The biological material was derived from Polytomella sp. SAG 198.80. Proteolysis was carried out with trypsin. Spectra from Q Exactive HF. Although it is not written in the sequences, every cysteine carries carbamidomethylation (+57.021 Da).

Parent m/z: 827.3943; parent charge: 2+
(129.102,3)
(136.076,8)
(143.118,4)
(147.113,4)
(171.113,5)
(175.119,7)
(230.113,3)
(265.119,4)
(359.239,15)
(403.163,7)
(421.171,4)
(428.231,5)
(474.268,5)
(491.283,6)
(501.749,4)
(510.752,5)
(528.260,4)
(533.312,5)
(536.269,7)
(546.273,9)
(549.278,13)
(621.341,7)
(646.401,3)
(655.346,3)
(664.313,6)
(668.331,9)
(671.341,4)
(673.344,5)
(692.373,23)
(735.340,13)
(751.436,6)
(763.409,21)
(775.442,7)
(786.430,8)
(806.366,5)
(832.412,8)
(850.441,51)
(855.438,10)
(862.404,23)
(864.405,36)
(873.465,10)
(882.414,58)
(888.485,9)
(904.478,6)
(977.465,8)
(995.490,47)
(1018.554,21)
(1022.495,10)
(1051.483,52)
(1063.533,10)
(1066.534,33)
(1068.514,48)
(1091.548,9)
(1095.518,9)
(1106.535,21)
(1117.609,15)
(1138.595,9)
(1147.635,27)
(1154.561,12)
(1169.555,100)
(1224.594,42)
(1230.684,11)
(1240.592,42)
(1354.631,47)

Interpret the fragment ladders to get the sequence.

The precursor at m/z 827.3943 with charge 2+ has a neutral mass of 1652.774 Da.

Beginning at water plus a proton (19.018), read the y ions from the C-terminus:
y1 175.119: +156.101 = R
y3 359.239: +184.120 = maybe A + L/I; order not shown
y4 474.268: +115.029 = D
y5 621.341: +147.073 = F
y6 692.373: +71.032 = A
y7 763.409: +71.036 = A
y8 850.441: +87.032 = S
y 1068.514: +218.073 = maybe A + M(+15.99), or M + S; order not shown
y 1169.555: +101.041 = T
y 1240.592: +71.037 = A
y 1354.631: +114.039 = N
MH+ exceeds the last y ion by 299.15, corresponding to maybe L/I + W; order not shown

These steps get as far as (299.15 Da)NAT(218.073 Da)SAAFD(184.120 Da)R, leaving the gaps open.

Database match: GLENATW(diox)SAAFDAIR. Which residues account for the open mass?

The gap of 299.15 is GLE, calculated 299.148.
The gap of 218.073 is W(diox), calculated 218.069.
The gap of 184.120 is AI, calculated 184.121.
Peptide mass: 1652.779 Da (calculated).

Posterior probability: 0.90
Matched peaks:
- 1169.56: y10+
- 1051.48: y9-NH3+
- 850.44: y8+
- 1068.51: y9+
- 1354.63: y12+
- 1240.59: y11+
- 692.37: y6+
- 763.41: y7+
- 359.24: y3+
- 175.12: y1+
- 621.34: y5+
- 171.11: b2+
- 474.27: y4+
- 143.12: a2+
- 230.11: internal-SAA